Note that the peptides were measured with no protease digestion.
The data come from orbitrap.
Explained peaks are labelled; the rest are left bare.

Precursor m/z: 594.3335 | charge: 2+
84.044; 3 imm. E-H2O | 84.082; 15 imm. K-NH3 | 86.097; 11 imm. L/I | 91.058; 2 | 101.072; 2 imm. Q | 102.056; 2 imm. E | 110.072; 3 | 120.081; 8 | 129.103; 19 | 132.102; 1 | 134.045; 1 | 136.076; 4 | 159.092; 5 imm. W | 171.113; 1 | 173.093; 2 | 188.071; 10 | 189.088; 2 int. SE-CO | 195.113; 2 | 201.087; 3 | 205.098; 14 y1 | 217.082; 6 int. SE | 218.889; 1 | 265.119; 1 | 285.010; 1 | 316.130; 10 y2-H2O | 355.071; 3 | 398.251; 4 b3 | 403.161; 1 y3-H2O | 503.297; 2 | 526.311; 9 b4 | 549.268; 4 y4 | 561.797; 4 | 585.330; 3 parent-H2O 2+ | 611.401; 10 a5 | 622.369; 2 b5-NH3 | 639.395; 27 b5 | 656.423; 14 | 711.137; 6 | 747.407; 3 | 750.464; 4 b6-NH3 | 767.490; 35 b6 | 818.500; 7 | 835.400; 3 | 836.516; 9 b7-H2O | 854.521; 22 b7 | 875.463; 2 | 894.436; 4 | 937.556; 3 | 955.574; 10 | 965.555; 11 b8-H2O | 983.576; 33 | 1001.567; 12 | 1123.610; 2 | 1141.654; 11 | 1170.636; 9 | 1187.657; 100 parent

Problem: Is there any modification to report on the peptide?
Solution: The answer is no.

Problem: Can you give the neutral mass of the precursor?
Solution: Neutral mass: 1186.652 Da; formula: (m/z − 1.00728) × 2.

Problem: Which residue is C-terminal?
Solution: The residue is tryptophan (W).

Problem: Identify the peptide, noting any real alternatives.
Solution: RIQQLKSEW
How sure: near certain, 99%

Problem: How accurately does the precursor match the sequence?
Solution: Calculation gives m/z 594.3302, hence an error of +5.5 ppm.

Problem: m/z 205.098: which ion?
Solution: The ion y1 gives the peak at m/z 205.098; it corresponds to the last residue (W), charge 1+.